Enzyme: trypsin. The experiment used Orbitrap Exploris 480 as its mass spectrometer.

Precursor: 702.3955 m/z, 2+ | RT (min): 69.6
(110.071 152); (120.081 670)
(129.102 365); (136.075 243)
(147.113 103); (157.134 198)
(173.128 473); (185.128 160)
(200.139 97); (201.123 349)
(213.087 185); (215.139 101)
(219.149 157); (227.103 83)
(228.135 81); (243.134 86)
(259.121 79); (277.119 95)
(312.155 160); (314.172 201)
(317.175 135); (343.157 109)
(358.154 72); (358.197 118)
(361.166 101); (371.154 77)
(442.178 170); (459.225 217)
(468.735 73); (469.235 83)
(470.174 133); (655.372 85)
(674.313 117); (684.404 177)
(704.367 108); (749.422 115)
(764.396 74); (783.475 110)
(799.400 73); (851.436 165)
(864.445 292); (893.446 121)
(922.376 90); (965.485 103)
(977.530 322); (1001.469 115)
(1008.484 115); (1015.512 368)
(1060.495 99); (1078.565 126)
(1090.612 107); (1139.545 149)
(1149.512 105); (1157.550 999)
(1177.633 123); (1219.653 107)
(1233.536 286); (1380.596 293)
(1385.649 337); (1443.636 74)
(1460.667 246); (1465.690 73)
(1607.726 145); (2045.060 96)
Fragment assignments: y1 147.113; y7 749.422; y8 864.445; y9 977.530; y10 1090.612; y11 1219.653; b2 185.128; b3 314.172; b6 655.372; y1-18 129.102; y3-17 358.197; a2 157.134; int GVA 228.135; immonium F 120.081
Rank 1: AIEIIDGVAFIDK, probability 99%
Modified residues: none
Backbone bonds with an ion: 6 of 12
Precursor neutral mass: 1402.776 Da
Termini: one end was not made by the enzyme
Stretches of unproven order: A1-I2, G7-D12